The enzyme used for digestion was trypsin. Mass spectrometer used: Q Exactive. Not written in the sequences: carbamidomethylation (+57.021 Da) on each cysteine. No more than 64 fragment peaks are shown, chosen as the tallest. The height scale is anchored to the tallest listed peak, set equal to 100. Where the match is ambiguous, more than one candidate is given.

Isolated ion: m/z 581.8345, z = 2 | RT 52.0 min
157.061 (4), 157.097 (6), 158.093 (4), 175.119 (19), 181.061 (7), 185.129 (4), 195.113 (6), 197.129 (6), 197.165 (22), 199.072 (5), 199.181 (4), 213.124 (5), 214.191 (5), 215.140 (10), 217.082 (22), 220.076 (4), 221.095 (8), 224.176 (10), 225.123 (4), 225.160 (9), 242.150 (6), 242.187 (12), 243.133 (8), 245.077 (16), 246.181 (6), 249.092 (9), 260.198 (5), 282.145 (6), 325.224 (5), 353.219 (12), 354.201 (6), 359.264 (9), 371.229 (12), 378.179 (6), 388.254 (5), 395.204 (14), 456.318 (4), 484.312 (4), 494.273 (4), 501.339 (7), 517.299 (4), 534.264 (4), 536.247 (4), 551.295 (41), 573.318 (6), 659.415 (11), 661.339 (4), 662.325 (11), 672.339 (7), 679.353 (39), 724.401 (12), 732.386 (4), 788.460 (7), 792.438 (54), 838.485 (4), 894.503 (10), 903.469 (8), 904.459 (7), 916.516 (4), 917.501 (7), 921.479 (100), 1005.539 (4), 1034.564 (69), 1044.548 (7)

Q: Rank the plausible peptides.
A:
- KLELQGVGYR (99%)

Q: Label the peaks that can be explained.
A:
921.48: y8
1034.56: y9
792.44: y7
551.30: y5
679.35: y6
175.12: y1
395.20: y3
353.22: b3-H2O
371.23: b3
242.19: b2
662.33: y6-NH3
215.14: int(LE-CO)
224.18: b2-H2O
225.16: b2-NH3
243.13: int(LE)
903.47: y8-H2O
904.46: y8-NH3
242.15: int(LQ)
354.20: b3-NH3
157.10: int(GV)
573.32: precursor-NH3++
378.18: y3-NH3
214.19: a2
494.27: y4
484.31: b4
456.32: a4
158.09: y1-NH3
534.26: y5-NH3
225.12: int(LE-H2O)

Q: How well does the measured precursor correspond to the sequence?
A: The error is +3.3 ppm, given a calculated m/z of 581.8326.